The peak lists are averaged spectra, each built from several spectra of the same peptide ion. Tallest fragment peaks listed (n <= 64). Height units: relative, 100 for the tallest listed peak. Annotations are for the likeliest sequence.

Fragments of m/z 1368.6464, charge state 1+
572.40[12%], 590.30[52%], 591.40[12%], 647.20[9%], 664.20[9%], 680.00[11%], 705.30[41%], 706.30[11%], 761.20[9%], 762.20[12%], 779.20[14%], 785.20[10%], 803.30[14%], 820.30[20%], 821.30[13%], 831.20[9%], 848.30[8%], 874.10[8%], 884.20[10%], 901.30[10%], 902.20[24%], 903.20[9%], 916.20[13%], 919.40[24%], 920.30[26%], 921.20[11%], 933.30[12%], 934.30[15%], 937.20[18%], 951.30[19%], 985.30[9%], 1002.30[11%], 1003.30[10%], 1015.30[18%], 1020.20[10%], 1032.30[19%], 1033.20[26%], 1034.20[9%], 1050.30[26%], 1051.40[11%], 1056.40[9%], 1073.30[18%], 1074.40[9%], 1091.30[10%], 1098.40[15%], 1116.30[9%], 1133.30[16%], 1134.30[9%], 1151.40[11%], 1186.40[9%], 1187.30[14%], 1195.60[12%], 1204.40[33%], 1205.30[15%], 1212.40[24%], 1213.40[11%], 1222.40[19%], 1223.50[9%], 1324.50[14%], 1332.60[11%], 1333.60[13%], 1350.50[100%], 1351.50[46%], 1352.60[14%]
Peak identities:
- 590.30: y6
- 705.30: y7 +D
- 820.30: y8 +D
- 951.30: y9 +M
- 1098.40: y10 +F
- 1212.40: y11 +N
- 664.20: b6
- 779.20: b7 +D
- 937.20: b9 +SA
- 1050.30: b10 +I
- 1151.40: b11 +T
- 1222.40: b12 +A
- 933.30: y9-H2O
- 761.20: b7-H2O
- 848.30: b8-H2O
- 1032.30: b10-H2O
- 1133.30: b11-H2O
- 1204.40: b12-H2O
- 1350.50: parent-H2O
- 591.40: y6 isotope
- 706.30: y7 isotope
- 821.30: y8 isotope
- 1051.40: b10 isotope
- 1134.30: b11-H2O isotope
- 1205.30: b12-H2O isotope
- 1213.40: y11 isotope
- 1223.50: b12 isotope
Ranking:
1) VGNFMDDSAITAK [high, 99%]
Modifications: none
Share of listed intensity explained: 52%
Bonds covered: 10 of 12
Protein match: Osmotically-inducible protein Y (osmY, P0AFH8)
Location: 50-62
Organism: Escherichia coli
Order not fixed by the main ion series: V1-G2, S8-A9

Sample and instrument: The specimen is from Escherichia coli. Fragmentation type: CID. Fragment tolerance: 0.5 m/z.